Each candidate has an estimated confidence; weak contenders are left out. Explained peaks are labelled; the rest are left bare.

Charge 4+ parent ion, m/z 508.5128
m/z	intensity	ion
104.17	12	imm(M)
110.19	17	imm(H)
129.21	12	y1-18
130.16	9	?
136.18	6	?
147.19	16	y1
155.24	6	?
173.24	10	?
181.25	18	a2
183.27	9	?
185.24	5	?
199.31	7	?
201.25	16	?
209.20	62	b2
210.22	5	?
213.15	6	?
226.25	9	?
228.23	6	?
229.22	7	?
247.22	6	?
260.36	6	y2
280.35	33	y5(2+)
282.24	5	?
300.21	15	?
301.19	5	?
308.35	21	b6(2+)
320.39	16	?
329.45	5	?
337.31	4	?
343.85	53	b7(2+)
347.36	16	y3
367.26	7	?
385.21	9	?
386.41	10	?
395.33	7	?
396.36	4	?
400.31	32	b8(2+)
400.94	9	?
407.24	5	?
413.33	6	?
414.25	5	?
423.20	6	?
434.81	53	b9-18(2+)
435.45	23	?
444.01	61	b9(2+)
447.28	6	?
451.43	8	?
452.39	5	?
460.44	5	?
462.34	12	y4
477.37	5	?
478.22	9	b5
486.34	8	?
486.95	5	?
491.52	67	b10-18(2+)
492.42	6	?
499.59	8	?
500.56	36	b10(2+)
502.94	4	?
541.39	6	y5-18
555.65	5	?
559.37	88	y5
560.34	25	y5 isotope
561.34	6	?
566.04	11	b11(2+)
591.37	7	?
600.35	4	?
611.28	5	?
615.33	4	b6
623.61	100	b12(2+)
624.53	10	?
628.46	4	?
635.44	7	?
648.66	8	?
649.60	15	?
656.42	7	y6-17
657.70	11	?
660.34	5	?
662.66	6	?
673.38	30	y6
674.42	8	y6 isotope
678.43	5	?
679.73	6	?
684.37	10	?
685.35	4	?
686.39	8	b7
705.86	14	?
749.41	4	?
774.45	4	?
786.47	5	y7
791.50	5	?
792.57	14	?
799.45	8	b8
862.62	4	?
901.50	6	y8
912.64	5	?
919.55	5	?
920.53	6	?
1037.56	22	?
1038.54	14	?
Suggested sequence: HAPATHAISLMDLNPDSLK - secure, 99%
Modifications: none
Theoretical neutral mass: 2030.0255 Da
Mass error: -1.7 ppm
Cleavages seen: 15 of 18
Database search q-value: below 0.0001
Observed mass: 2030.022 Da
Residues whose order the peaks leave open: H1-A2, P3-T5

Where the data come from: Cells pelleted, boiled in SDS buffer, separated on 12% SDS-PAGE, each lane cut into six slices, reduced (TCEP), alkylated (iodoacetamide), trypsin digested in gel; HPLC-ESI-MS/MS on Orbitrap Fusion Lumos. Recorded for this sample: organism: Salmonella enterica serovar Typhimurium; material: cells; medium: M9CA medium with glucose. Proteins were digested with trypsin. Spectrometer: Orbitrap Fusion Lumos. Fragment tolerance: 0.5 m/z.